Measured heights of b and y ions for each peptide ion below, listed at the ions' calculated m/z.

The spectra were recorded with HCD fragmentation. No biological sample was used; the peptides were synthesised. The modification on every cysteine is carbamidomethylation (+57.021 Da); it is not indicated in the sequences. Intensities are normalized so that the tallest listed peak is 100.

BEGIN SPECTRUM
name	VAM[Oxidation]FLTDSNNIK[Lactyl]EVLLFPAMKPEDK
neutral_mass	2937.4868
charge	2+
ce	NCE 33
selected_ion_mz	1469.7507
Peak,m/z,height,label
1,171.1128,5.11,b2
2,262.1397,12.46,y2
3,318.1482,23.56,b3
4,465.2166,7.46,b4
5,488.2351,63.62,y4
6,616.3301,16.21,y5
7,747.3705,9.74,y6
8,915.4604,100.00,y8
9,1062.5288,32.30,y9
10,1175.6129,7.84,y10
11,1222.5773,12.26,b11
12,1288.6970,15.58,y11
13,1516.8080,7.78,y13
14,1716.9241,15.41,y14
END SPECTRUM

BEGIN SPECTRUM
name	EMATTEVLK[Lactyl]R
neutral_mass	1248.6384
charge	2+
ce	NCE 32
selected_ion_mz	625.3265
Peak,m/z,height,label
1,175.1190,100.00,y1
2,261.0904,30.81,b2
3,332.1275,15.22,b3
4,375.2350,25.54,y2
5,409.2425,2.86,y6^2
6,433.1751,3.68,b4
7,459.7664,1.60,y7^2
8,488.3191,32.15,y3
9,534.2228,1.91,b5
10,538.2706,5.76,b9^2
11,587.3875,41.38,y4
12,663.2654,3.56,b6
13,716.4301,39.62,y5
14,817.4778,46.56,y6
15,918.5255,35.62,y7
16,989.5626,35.47,y8
END SPECTRUM

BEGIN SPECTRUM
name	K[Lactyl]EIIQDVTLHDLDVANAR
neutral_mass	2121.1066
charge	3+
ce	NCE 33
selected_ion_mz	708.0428
Peak,m/z,height,label
1,175.1190,22.33,y1
2,246.1561,3.81,y2
3,330.1660,100.00,b2
4,360.1990,6.52,y3
5,400.2134,1.83,b6^2
6,431.2361,15.06,y4
7,443.2500,62.99,b3
8,500.2715,2.27,b8^2
9,505.7543,43.04,y9^2
10,530.3045,48.73,y5
11,556.3341,6.55,b4
12,562.2964,7.78,y10^2
13,612.8202,12.32,y11^2
14,625.3430,1.95,b10^2
15,645.3315,22.55,y6
16,662.3544,13.62,y12^2
17,684.3926,2.91,b5
18,719.8679,22.02,y13^2
19,758.4155,36.50,y7
20,783.8972,25.98,y14^2
21,799.4196,6.59,b6
22,840.4392,46.22,y15^2
23,873.4424,73.73,y8
24,896.9813,42.50,y16^2
25,898.4880,1.94,b7
26,961.5025,11.27,y17^2
27,1010.5014,91.89,y9
28,1123.5854,35.30,y10
29,1224.6332,50.93,y11
30,1323.7015,12.85,y12
31,1438.7285,18.75,y13
32,1566.7871,6.38,y14
END SPECTRUM

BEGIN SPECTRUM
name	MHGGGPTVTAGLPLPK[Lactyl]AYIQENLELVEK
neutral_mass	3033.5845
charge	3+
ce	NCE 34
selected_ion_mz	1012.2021
Peak,m/z,height,label
1,147.1128,19.45,y1
2,269.1067,9.85,b2
3,276.1554,23.16,y2
4,369.1736,4.10,b8^2
5,375.2238,19.41,y3
6,419.6974,6.06,b9^2
7,440.1711,4.71,b5
8,483.7267,8.03,b11^2
9,488.3079,21.30,y4
10,588.7952,8.09,b13^2
11,617.3505,18.36,y5
12,638.2715,8.25,b7
13,730.4345,7.68,y6
14,737.3399,30.66,b8
15,829.4402,3.79,b17^2
16,838.3876,12.01,b9
17,844.4775,15.03,y7
18,873.4696,38.65,y14^2
19,909.4247,16.17,b10
20,966.4462,70.07,b11
21,973.5201,24.87,y8
22,1079.5303,100.00,b12
23,1101.5786,39.01,y9
24,1176.5830,10.70,b13
25,1214.6627,31.01,y10
26,1289.6671,66.26,b14
27,1377.7261,35.03,y11
28,1448.7632,32.76,y12
29,1657.8730,4.46,b17
30,1745.9320,25.39,y14
END SPECTRUM

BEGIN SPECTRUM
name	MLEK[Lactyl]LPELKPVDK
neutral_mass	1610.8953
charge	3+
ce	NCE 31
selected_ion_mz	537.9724
Peak,m/z,height,label
1,147.1128,44.21,y1
2,245.1318,31.20,b2
3,262.1397,13.85,y2
4,287.6489,2.90,b4^2
5,293.6816,2.93,y5^2
6,350.2236,4.38,y6^2
7,361.2082,2.86,y3
8,374.1744,22.14,b3
9,458.2609,58.59,y4
10,463.2713,38.21,y8^2
11,519.8134,14.14,y9^2
12,574.2905,5.44,b4
13,586.3559,8.39,y5
14,619.8714,21.31,y10^2
15,626.3545,0.73,b10^2
16,675.8887,10.08,b11^2
17,684.3926,12.31,y11^2
18,687.3746,4.12,b5
19,699.4399,7.24,y6
20,740.9347,19.52,y12^2
21,828.4825,7.92,y7
22,925.5353,100.00,y8
23,1038.6194,14.65,y9
24,1238.7355,1.69,y10
END SPECTRUM

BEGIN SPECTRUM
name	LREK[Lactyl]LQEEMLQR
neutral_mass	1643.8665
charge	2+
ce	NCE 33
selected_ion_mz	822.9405
Peak,m/z,height,label
1,175.1190,100.00,y1
2,270.1924,11.50,b2
3,303.1775,13.70,y2
4,399.2350,21.66,b3
5,416.2616,11.04,y3
6,485.2718,7.84,b7^2
7,547.3021,38.35,y4
8,549.7931,8.78,b8^2
9,615.3134,8.36,b9^2
10,676.3447,33.72,y5
11,766.3985,21.42,y11^2
12,805.3873,52.34,y6
13,840.4938,21.11,b6
14,933.4459,36.01,y7
15,969.5364,26.34,b7
16,1046.5299,31.74,y8
17,1098.5790,47.46,b8
18,1229.6195,31.96,b9
19,1246.6460,25.07,y9
20,1342.7035,24.74,b10
21,1375.6886,52.54,y10
22,1470.7621,37.28,b11
END SPECTRUM

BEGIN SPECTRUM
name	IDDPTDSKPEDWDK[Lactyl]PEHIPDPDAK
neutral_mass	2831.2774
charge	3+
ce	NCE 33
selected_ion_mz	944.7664
Peak,m/z,height,label
1,147.1128,27.44,y1
2,218.1499,48.44,y2
3,229.1183,11.63,b2
4,344.1452,13.79,b3
5,430.2296,100.00,y4
6,559.7775,8.46,y10^2
7,642.3093,49.54,y6
8,657.2726,8.84,b6
9,810.3887,10.01,y13^2
10,867.9021,6.37,y14^2
11,872.3996,6.96,b8
12,980.9498,29.61,y16^2
13,1088.5133,25.20,y18^2
14,1118.5476,22.49,y10
15,1202.0348,9.27,b20^2
16,1245.0770,6.27,y21^2
END SPECTRUM

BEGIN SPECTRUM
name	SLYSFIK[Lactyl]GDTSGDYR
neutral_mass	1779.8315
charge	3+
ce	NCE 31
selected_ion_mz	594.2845
Peak,m/z,height,label
1,175.1190,27.49,y1
2,201.1234,66.46,b2
3,299.1350,1.93,y5^2
4,338.1823,100.00,y2
5,349.6588,0.57,y6^2
6,364.1867,9.74,b3
7,451.2187,5.54,b4
8,453.2092,2.12,y3
9,510.2307,24.84,y4
10,535.7411,7.91,y9^2
11,542.2715,7.18,b9^2
12,592.2831,7.09,y10^2
13,592.7953,1.80,b10^2
14,597.2627,47.27,y5
15,598.2871,36.99,b5
16,636.3113,0.32,b11^2
17,664.8221,1.81,b12^2
18,665.8173,1.29,y11^2
19,698.3104,28.00,y6
20,709.3333,22.53,y12^2
21,711.3712,12.12,b6
22,813.3373,13.16,y7
23,847.4070,2.79,y14^2
24,870.3588,81.45,y8
25,911.4873,0.81,b7
26,968.5088,0.71,b8
27,1070.4749,27.83,y9
28,1183.5590,1.23,y10
29,1330.6273,0.90,y11
END SPECTRUM

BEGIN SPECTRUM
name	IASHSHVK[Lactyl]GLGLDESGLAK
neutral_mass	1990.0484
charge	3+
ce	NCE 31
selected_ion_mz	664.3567
Peak,m/z,height,label
1,147.1128,52.88,y1
2,185.1284,36.96,b2
3,218.1499,36.35,y2
4,317.1588,13.79,b6^2
5,331.2340,2.42,y3
6,388.2554,14.83,y4
7,416.7242,6.14,y8^2
8,466.7511,17.87,b8^2
9,475.2875,14.10,y5
10,495.2618,100.00,b9^2
11,496.2514,9.58,b5
12,551.8038,14.12,b10^2
13,604.3301,23.55,y6
14,633.3104,23.52,b6
15,636.8566,11.42,b12^2
16,679.8799,5.64,y13^2
17,719.3570,29.17,y7
18,732.3787,21.88,b7
19,791.9254,19.41,y15^2
20,830.9181,3.02,b16^2
21,832.4411,8.53,y8
22,860.4548,12.56,y16^2
23,887.4601,10.30,b17^2
24,889.4625,87.50,y9
25,903.9709,25.02,y17^2
26,932.4948,1.69,b8
27,939.4894,20.18,y18^2
28,989.5163,14.84,b9
29,1059.5681,24.33,y11
30,1102.6003,8.31,b10
31,1159.6218,3.29,b11
32,1259.6842,9.95,y12
33,1495.8115,3.54,y14
34,1582.8435,0.71,y15
END SPECTRUM

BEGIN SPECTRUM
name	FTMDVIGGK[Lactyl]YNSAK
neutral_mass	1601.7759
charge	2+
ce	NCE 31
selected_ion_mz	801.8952
Peak,m/z,height,label
1,147.1128,20.00,y1
2,218.1499,7.85,y2
3,249.1234,34.89,b2
4,305.1819,17.60,y3
5,419.2249,18.79,y4
6,495.1908,28.39,b4
7,505.2693,3.43,y9^2
8,582.2882,25.95,y5
9,594.2592,10.12,b5
10,612.3170,2.02,y11^2
11,693.3239,1.65,b12^2
12,728.8425,2.72,b13^2
13,782.4043,2.31,y6
14,839.4258,19.60,y7
15,896.4472,100.00,y8
16,1009.5313,58.89,y9
17,1021.5023,0.51,b9
18,1108.5997,15.03,y10
19,1223.6266,17.86,y11
20,1354.6671,9.97,y12
21,1455.7148,5.78,y13
END SPECTRUM

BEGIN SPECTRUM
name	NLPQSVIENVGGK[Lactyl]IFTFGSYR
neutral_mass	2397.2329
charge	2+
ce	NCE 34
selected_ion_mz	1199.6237
Peak,m/z,height,label
1,175.1190,27.39,y1
2,228.1343,11.24,b2
3,325.1870,10.13,b3
4,482.2358,24.33,y4
5,540.2776,6.48,b5
6,629.3042,15.11,y5
7,730.3519,26.56,y6
8,877.4203,33.54,y7
9,990.5043,19.73,y8
10,1190.6205,6.67,y9
11,1247.6418,21.34,y10
12,1304.6633,100.00,y11
13,1403.7318,29.08,y12
14,1517.7747,42.29,y13
15,1646.8173,49.22,y14
16,1759.9014,44.12,y15
17,1858.9697,10.43,y16
18,1946.0018,13.12,y17
END SPECTRUM

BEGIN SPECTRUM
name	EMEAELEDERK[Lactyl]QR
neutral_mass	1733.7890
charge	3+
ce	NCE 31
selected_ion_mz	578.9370
Peak,m/z,height,label
1,175.1190,83.01,y1
2,261.0904,11.51,b2
3,303.1775,6.27,y2
4,390.1329,3.05,b3
5,394.7223,49.76,y5^2
6,452.2358,12.10,y6^2
7,461.1701,6.86,b4
8,503.2936,3.16,y3
9,516.7571,32.79,y7^2
10,573.2991,100.00,y8^2
11,616.7586,1.76,b10^2
12,637.8204,71.24,y9^2
13,659.3947,1.44,y4
14,673.3389,85.94,y10^2
15,703.2967,2.04,b6
16,737.8602,50.00,y11^2
17,803.3805,11.70,y12^2
18,1032.5068,2.21,y7
END SPECTRUM